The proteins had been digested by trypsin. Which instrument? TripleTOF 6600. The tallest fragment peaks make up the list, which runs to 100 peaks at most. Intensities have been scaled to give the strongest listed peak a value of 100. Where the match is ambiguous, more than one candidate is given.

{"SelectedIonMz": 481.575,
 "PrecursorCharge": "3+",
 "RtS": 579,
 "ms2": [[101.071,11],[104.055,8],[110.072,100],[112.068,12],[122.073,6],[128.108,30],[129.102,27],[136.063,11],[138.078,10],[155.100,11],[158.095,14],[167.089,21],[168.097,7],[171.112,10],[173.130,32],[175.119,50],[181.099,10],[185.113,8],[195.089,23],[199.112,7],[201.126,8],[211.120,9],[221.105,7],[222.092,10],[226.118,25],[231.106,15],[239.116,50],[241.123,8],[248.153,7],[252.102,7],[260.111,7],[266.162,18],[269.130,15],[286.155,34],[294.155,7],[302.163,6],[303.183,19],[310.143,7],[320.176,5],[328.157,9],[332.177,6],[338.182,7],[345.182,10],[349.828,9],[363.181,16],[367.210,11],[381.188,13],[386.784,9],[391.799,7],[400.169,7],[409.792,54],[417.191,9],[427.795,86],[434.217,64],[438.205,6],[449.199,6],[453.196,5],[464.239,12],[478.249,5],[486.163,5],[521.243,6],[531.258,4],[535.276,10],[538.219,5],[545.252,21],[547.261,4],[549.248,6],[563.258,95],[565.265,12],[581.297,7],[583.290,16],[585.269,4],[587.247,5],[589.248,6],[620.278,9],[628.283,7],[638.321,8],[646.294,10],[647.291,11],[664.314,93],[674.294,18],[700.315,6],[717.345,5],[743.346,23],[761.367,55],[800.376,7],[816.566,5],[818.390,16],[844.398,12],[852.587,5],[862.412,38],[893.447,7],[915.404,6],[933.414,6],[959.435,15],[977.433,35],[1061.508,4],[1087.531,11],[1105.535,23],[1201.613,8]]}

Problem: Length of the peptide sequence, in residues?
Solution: Residues: 12.

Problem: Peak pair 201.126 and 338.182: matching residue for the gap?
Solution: Observed difference: 137.056. Matching residue: histidine (H). Residue mass: 137.059.

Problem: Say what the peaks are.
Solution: 110.072 = immonium H | 563.258 = y4 | 664.314 = y5 | 434.217 = y3 | 761.367 = y6 | 175.119 = y1 | 239.116 = TH internal | 862.412 = y7 | 977.433 = y8 | 286.155 = y2-NH3 | 173.130 = a2 | 743.346 = y6-H2O | 1105.535 = y9 | 545.252 = y4-H2O | 303.183 = y2 | 266.162 = HK internal | 959.435 = y8-H2O | 158.095 = y1-NH3 | 381.188 = y6²⁺ | 844.398 = y7-H2O | 1087.531 = y9-H2O | 647.291 = y5-NH3 | 101.071 = immonium Q | 367.210 = THK internal | 646.294 = y5-H2O | 417.191 = y3-NH3 | 211.120 = TH-CO internal | 104.055 = immonium M | 201.126 = b2 | 221.105 = TH-H2O internal | 581.297 = b5 | 338.182 = b3 | 320.176 = b3-H2O

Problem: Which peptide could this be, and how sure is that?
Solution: VTHKDTPTEMQR
Confidence: 0.99

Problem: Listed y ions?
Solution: y1, y2, y3, y4, y5, y6, y7, y8 and y9.

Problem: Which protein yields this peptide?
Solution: Formyltetrahydrofolate deformylase (purU, Q8NTC5), residues 260 to 271.

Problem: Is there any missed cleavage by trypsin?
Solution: Count: 1. Location: after K4.

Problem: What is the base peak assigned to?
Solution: m/z: 110.072 | Ion: immonium H | Description: the immonium ion of histidine